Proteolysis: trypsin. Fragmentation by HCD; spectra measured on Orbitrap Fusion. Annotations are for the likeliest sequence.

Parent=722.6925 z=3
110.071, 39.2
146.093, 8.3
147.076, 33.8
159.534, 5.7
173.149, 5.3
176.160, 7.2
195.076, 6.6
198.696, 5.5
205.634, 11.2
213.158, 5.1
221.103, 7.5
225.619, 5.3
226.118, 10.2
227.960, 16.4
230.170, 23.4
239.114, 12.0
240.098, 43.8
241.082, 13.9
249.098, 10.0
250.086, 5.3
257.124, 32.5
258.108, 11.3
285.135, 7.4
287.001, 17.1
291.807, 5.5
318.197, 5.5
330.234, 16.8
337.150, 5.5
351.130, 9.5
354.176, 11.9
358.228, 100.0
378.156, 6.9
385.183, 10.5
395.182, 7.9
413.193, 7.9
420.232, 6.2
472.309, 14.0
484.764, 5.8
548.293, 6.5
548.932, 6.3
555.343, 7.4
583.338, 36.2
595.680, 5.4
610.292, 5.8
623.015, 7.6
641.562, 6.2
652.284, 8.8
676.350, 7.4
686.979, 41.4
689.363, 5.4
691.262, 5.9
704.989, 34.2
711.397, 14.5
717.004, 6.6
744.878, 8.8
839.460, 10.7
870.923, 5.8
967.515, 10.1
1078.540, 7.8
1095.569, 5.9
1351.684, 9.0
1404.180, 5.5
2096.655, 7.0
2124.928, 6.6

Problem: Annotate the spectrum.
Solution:
imm H 110.07
y_1 147.08
tag ion 230.17
y_2-H2O 257.12
y_2-NH3 258.11
a_1 330.23
internal PQQ 354.18
b_1 358.23
y_3-H2O 385.18
internal QHF 413.19
a_3 555.34
b_3 583.34
internal PQQQQ 610.29
b_4 711.40
b_10^2+ 744.88
b_5 839.46
b_6 967.52
b_7-NH3 1078.54
b_7 1095.57
b_9 1351.68

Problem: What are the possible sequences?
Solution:
1. [TMT6plex]-QPQQQQQQQHFQQQQ [near certain]

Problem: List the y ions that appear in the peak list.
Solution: y1.

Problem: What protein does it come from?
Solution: Uncharacterized protein, isoform C (Dmel\CG5756, A1ZB32), residues 1064 to 1078.

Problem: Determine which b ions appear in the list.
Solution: b1, b3, b4, b5, b6, b7, b9 and b10.